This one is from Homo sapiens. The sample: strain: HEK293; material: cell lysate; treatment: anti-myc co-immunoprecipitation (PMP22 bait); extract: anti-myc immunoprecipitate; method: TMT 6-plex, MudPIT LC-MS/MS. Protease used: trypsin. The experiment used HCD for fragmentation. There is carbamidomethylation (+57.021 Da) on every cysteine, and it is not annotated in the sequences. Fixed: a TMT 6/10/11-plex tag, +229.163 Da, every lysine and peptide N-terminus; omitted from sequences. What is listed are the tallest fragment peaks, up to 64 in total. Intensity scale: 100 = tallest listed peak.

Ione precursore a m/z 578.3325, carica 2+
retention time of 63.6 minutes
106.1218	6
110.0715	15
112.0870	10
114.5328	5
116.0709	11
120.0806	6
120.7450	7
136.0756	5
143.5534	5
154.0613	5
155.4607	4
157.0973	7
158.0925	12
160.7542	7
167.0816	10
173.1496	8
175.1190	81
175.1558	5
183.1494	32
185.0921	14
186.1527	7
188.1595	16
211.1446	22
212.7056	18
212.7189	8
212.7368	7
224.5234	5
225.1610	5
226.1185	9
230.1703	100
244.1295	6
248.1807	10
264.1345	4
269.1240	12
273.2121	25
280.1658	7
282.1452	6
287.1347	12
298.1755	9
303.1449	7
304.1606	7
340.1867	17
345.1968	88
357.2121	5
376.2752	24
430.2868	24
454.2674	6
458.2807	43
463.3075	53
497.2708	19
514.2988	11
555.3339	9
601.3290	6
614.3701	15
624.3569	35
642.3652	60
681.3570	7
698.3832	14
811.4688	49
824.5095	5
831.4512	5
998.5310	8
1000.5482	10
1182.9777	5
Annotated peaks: immonium R-17 112.0870, internal-PS-28 157.0973, y1-17 158.0925, internal-PS-18 167.0816, y1 175.1190, internal-LP-28 183.1494, internal-PS 185.0921, internal-LP 211.1446, intact tag 230.1703, internal-PSP-18 264.1345, internal-LPS-18 280.1658, internal-PSP 282.1452, y2-17 287.1347, internal-LPS 298.1755, y2 304.1606, internal-PIE 340.1867, b1 345.1968, a2 430.2868, b2 458.2807, y4-17 497.2708, y4 514.2988, b3 555.3339, y5 601.3290, a4 614.3701, b4-18 624.3569, b4 642.3652, y6-17 681.3570, y6 698.3832, y7 811.4688
Assignment: DLPSPIER - high
PTMs: only the fixed ones
Chemical formula: C48[13C]4H87N12[15N]O16
Mass error: +0.5 ppm
Explained intensity: 68%
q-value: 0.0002
Observed mass: 1154.650 Da